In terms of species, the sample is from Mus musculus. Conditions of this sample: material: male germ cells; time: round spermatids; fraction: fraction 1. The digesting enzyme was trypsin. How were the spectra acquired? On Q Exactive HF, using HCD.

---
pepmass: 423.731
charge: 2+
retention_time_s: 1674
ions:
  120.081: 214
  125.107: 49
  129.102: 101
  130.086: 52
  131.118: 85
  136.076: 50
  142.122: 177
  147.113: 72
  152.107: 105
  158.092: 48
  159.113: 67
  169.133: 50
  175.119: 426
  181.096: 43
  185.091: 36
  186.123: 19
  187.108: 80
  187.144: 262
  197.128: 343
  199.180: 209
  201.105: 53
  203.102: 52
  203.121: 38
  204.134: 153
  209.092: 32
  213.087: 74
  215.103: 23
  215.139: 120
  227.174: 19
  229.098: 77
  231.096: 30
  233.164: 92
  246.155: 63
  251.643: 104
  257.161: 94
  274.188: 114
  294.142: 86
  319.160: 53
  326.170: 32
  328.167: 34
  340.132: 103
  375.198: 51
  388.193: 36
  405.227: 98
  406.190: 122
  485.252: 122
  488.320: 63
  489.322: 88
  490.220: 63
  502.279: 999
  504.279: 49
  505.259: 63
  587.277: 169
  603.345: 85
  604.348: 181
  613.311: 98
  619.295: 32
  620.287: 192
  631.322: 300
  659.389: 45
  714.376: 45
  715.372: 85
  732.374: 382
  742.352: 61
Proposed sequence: LLDVSDGK
Est. probability: 90%
Other contenders: LTEPMVR via the M+1 peak (confidence 5%)
The fragments do not clearly separate these candidates.
Chemical formula: C36H63N9O14
Cleavages seen: 6 of 7
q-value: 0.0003
Protein: Transcription elongation factor A protein 2 (Tcea2, Q9QVN7)
Protein's organism: Mus musculus
Observed mass: 845.447 Da
Labelled peaks for the first candidate:
ion	m/z
y1-H2O+	129.102
y1-NH3+	130.086
y1+	147.113
y2-H2O+	186.123
y2-NH3+	187.108
a2+	199.180
y2+	204.134
b2+	227.174
y3+	319.160
y4+	406.190
y5+	505.259
y6+	620.287